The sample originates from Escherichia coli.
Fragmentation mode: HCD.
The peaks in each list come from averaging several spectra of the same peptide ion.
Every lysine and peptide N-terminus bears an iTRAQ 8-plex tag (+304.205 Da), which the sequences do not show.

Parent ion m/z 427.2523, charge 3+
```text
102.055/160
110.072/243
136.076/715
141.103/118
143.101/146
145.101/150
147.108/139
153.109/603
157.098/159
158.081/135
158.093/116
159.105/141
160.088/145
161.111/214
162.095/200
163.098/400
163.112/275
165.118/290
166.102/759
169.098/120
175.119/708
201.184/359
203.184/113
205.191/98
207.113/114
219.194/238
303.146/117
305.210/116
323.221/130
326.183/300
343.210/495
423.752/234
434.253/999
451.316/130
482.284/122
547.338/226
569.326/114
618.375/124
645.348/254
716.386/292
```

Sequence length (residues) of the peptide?
8 residues long.

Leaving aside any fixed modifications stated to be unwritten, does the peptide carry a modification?
The answer is no.

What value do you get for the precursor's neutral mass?
The neutral mass is 1278.735 Da, from (m/z − 1.00728) × 3.

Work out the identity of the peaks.
175.12 [y1] | 343.21 [y3] | 423.75 [y7^2] | 434.25 [b1] | 547.34 [b2] | 618.38 [b3] | 158.09 [y1-NH3] | 326.18 [y3-NH3] | 482.28 [y4-NH3] | 645.35 [y5-NH3] | 716.39 [y6-NH3] | 141.10 [internal PA-CO] | 169.10 [internal PA] | 102.06 [imm(E)] | 136.08 [imm(Y)] | 305.21 [tag ion]

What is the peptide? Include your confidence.
1. EIAYRPAR (almost certain, 99%)

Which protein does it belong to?
Aconitate hydratase A (acnA, P25516), residues 78 to 85.

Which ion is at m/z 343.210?
m/z 343.210 = y3; the last 3 residues (PAR), charge 1+.

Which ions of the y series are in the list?
y1, y3 and y7.